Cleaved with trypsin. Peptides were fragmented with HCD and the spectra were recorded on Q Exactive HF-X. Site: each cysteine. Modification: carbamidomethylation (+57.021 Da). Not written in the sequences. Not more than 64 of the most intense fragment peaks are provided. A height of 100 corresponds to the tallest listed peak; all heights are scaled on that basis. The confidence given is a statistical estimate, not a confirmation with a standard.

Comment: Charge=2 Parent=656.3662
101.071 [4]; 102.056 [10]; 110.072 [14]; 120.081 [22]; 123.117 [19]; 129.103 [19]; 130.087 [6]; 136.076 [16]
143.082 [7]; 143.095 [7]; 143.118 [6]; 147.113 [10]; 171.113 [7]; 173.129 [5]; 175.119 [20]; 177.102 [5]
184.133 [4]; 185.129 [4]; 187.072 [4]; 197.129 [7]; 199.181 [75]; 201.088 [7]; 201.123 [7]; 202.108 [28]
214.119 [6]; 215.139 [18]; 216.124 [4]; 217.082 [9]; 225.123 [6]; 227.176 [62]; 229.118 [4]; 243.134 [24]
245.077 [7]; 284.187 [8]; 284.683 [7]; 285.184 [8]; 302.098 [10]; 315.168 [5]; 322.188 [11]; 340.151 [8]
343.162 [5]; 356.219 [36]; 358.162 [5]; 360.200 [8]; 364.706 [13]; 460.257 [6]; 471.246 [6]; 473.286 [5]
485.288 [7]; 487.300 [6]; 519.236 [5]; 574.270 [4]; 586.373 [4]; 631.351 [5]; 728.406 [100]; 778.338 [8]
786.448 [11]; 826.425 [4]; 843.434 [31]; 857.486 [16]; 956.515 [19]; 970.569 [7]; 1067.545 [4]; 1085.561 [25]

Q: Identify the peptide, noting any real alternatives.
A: ILEIDPSAIANR
Confidence: 0.99

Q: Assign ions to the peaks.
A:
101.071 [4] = ?; 102.056 [10] = imm(E); 110.072 [14] = ?; 120.081 [22] = ?; 123.117 [19] = ?; 129.103 [19] = ?; 130.087 [6] = ?; 136.076 [16] = ?
143.082 [7] = ?; 143.095 [7] = ?; 143.118 [6] = ?; 147.113 [10] = ?; 171.113 [7] = ?; 173.129 [5] = ?; 175.119 [20] = y1; 177.102 [5] = ?
184.133 [4] = ?; 185.129 [4] = internal AI; 187.072 [4] = ?; 197.129 [7] = ?; 199.181 [75] = a2; 201.088 [7] = ?; 201.123 [7] = internal ID-CO; 202.108 [28] = ?
214.119 [6] = ?; 215.139 [18] = internal LE-CO; 216.124 [4] = ?; 217.082 [9] = ?; 225.123 [6] = internal LE-H2O; 227.176 [62] = b2; 229.118 [4] = internal ID; 243.134 [24] = internal LE
245.077 [7] = ?; 284.187 [8] = ?; 284.683 [7] = ?; 285.184 [8] = ?; 302.098 [10] = ?; 315.168 [5] = ?; 322.188 [11] = ?; 340.151 [8] = internal EID-H2O
343.162 [5] = ?; 356.219 [36] = b3; 358.162 [5] = internal EID; 360.200 [8] = y3; 364.706 [13] = y7²⁺; 460.257 [6] = ?; 471.246 [6] = internal LEID; 473.286 [5] = y4
485.288 [7] = ?; 487.300 [6] = ?; 519.236 [5] = ?; 574.270 [4] = ?; 586.373 [4] = ?; 631.351 [5] = y6; 728.406 [100] = y7; 778.338 [8] = ?
786.448 [11] = ?; 826.425 [4] = ?; 843.434 [31] = y8; 857.486 [16] = ?; 956.515 [19] = y9; 970.569 [7] = ?; 1067.545 [4] = y10-H2O; 1085.561 [25] = y10